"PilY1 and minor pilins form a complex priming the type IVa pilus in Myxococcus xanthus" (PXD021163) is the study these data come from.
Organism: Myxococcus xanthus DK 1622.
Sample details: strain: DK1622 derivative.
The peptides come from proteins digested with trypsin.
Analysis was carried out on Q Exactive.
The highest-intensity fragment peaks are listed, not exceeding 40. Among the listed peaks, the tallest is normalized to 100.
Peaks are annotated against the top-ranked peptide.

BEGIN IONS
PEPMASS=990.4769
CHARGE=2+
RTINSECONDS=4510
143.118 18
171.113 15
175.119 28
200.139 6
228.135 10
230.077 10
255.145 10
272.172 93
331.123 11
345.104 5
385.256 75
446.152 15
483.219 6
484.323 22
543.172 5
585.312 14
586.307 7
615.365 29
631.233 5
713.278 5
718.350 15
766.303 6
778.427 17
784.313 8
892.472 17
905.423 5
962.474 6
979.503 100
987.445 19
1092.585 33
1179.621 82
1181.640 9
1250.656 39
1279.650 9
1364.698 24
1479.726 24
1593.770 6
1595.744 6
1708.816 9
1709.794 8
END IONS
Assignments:
y1: 175.12
y2: 272.17
y3: 385.26
y4: 484.32
y5: 615.37
y6: 778.43
y7: 892.47
y8: 979.50
y9: 1092.59
y10: 1179.62
y11: 1250.66
y12: 1364.70
y13: 1479.73
y14: 1593.77
y16 2+: 905.42
b2: 171.11
y2-NH3: 255.15
y8-NH3: 962.47
b5-H2O: 483.22
b7-NH3: 713.28
b8-NH3: 784.31
a2: 143.12
N(deam)N internal: 230.08
TN(deam)N internal: 331.12
N(deam)ND internal: 345.10
TN(deam)ND internal: 446.15
Putative IDs:
1) GLTN(deam)NDNASISNYMVLPR (90%)
2) GLTNN(deam)DNASISNYMVLPR (5%)
Positional isomers that this scan does not fully resolve.
Formula: C83H134N24O30S; Theoretical neutral mass: 1978.9418 Da; Precursor mass error: -1.3 ppm; Intensity explained: 85%; Bonds covered: 15 of 17; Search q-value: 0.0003; Source protein: TonB-dependent receptor (MXAN_4746, Q1D365)